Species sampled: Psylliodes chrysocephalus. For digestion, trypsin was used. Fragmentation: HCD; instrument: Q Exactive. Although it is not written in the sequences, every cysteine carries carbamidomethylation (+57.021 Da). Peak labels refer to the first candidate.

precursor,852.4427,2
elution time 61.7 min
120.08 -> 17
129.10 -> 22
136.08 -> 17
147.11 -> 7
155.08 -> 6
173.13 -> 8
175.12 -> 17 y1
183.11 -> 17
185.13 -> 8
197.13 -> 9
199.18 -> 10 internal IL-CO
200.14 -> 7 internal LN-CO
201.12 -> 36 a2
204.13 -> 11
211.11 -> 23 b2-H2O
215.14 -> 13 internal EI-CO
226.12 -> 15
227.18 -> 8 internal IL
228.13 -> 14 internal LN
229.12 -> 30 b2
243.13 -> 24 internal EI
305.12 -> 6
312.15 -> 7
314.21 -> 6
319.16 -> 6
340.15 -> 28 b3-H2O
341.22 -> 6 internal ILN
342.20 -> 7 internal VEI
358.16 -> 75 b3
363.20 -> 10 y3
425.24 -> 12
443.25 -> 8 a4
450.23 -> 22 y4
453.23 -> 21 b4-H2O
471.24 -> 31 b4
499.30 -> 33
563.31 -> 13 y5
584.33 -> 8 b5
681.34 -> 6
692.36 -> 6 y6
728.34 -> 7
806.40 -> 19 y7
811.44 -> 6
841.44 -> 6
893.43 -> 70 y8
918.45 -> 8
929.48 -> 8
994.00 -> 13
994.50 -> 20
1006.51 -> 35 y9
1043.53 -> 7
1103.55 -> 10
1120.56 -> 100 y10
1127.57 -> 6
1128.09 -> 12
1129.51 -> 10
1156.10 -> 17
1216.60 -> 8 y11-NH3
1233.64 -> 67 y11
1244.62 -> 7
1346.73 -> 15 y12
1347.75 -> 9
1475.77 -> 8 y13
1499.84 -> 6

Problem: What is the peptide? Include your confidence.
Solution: EVEILNLSNELSSTR
Assignment confidence: 99%

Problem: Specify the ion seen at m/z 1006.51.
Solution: The signal at m/z 1006.51 corresponds to y9, namely the last 9 residues (LSNELSSTR), charge 1+.

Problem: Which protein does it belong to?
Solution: Uncharacterized protein (PSYICH_LOCUS11264, A0A9P0D387), residues 570 to 584.

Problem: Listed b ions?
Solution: b2, b3, b4 and b5.